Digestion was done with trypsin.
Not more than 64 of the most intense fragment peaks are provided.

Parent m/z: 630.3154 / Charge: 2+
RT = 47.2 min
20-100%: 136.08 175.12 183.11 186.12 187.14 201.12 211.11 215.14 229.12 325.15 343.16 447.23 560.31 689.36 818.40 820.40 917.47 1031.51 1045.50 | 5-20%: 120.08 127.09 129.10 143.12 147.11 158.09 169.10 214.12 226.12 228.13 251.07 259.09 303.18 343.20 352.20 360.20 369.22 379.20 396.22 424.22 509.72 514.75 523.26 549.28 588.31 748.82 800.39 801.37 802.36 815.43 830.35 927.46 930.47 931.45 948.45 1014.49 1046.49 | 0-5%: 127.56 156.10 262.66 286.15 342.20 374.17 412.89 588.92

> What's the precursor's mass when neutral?
1258.616 Da [(m/z − 1.00728) × 2].

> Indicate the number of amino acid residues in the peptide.
It contains 12 residues.

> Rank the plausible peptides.
1. EVNVEELSGGAR	secure, 99%

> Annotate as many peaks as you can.
818.40 y8+
201.12 a2+
325.15 b3-H2O+
689.36 y7+
1031.51 y10+
560.31 y6+
175.12 y1+
186.12 VN-CO internal
229.12 b2+
343.16 b3+
211.11 b2-H2O+
917.47 y9+
447.23 y5+
214.12 VN internal
360.20 y4+
800.39 y8-H2O+
158.09 y1-NH3+
801.37 y8-NH3+
424.22 b4-H2O+
303.18 y3+
259.09 EE internal
286.15 y3-NH3+

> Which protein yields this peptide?
dynamin GTPase (PTSG_06130, F2UC13, Salpingoeca rosetta), residues 322 to 333.

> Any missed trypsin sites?
None present.

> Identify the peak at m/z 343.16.
The peak at m/z 343.16 is b3+: the first 3 residues (EVN), charge 1+.